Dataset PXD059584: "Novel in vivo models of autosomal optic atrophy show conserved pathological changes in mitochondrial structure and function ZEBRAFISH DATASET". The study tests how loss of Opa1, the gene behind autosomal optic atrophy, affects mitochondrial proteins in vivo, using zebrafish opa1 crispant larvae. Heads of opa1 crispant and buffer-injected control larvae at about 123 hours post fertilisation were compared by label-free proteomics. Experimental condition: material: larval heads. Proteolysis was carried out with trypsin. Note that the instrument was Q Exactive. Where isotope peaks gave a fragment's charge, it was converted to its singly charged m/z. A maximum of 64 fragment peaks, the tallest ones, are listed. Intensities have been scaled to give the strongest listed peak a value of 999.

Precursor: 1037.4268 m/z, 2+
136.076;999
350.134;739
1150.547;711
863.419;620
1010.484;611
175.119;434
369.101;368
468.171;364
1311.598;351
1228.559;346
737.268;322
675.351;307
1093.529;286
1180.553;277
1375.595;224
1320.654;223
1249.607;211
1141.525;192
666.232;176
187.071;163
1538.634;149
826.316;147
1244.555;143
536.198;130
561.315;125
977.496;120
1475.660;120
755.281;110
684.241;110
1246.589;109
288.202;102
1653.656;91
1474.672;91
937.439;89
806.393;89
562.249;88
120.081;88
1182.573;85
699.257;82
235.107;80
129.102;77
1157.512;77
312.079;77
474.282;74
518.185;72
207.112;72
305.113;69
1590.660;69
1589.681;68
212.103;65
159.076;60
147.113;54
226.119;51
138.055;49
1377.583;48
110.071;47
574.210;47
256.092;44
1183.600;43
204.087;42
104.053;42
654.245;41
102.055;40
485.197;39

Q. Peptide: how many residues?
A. 17 residues in total.

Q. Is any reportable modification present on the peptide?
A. Reportable modification: yes; oxidation on M7.

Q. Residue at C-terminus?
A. Arginine, R.

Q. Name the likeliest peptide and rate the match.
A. GEYADYM(ox)SMFGMNSWIR
Est. probability: 0.85
Close rivals: GEYADYMSM(ox)FGMNSWIR, probability 0.10

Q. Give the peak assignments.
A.
ion	m/z
y_1	175.119
y_2	288.202
y_3	474.282
y_4	561.315
y_5	675.351
y_6	806.393
y_7	863.419
y_8	1010.484
y_9	1141.525
y_10	1228.559
y_11	1375.595
b_2	187.071
b_3	350.134
b_5	536.198
b_6	699.257
y_11-CH4SO	1311.598
y_13-CH4SO	1589.681
b_5-H2O	518.185
a_2	159.076
internal-YA-CO	207.112
internal-YA	235.107
immonium E	102.055
immonium M	104.053
immonium F	120.081
immonium Y	136.076

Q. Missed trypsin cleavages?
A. Zero.

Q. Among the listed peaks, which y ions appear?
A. y1, y2, y3, y4, y5, y6, y7, y8, y9, y10 and y11.

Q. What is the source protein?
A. Crystallin gamma EM2-8 (crygm2d8, Q6DGX6), residues 62 to 78.